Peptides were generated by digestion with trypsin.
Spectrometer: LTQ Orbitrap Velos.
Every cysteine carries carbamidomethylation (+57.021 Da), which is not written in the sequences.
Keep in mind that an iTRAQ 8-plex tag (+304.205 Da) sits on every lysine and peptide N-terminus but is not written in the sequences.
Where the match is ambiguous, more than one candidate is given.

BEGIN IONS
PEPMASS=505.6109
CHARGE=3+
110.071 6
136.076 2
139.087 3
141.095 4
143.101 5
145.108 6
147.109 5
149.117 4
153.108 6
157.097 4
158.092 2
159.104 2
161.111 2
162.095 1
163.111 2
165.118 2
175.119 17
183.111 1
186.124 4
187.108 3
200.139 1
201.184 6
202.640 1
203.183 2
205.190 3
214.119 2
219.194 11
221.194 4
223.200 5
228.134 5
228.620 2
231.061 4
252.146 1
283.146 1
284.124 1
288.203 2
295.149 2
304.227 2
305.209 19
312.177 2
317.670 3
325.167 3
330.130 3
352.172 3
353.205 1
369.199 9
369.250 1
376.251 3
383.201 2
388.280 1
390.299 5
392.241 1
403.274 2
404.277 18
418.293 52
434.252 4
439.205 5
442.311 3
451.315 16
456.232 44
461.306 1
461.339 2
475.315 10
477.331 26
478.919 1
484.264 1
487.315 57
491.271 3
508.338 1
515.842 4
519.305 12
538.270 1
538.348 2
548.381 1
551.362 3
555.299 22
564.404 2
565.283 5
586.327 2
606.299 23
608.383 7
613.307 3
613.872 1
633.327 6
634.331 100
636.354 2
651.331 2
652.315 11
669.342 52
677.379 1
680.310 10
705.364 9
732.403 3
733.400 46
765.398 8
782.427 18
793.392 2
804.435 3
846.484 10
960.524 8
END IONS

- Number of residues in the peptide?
  Length: 11 residues.

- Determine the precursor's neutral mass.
  Evaluating 3 × (m/z − 1.00728) gives 1513.811 Da.

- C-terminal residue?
  R, arginine.

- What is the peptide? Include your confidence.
  VDDVLNVSGHR (99%)

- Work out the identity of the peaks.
  Imm-H at 110.071, y1-NH3 at 158.092, y1 at 175.119, int(NV-CO) at 186.124, int(VS) at 187.108, int(LN-CO) at 200.139, int(NV) at 214.119, int(LN) at 228.134, y4++ at 228.620, int(DD) at 231.061, y2-NH3 at 295.149, y2 at 312.177, int(DDV) at 330.130, y3-NH3 at 352.172, y3 at 369.199, y7-NH3++ at 383.201, b1 at 404.277, y4-NH3 at 439.205, y4 at 456.232, b2 at 519.305, y5-NH3 at 538.270, y5 at 555.299, b3 at 634.331, y6-H2O at 651.331, y6-NH3 at 652.315, y6 at 669.342, b4 at 733.400, y7-NH3 at 765.398, y7 at 782.427, b5 at 846.484, b6 at 960.524

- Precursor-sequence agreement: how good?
  Expected m/z 505.6125; deviation -3.1 ppm.

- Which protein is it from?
  Acetyl-coenzyme A synthetase (PHATRDRAFT_bd645, B7S3P0), residues 596 to 606 (shared; other genes: 1).

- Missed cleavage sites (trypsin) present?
  The peptide contains none.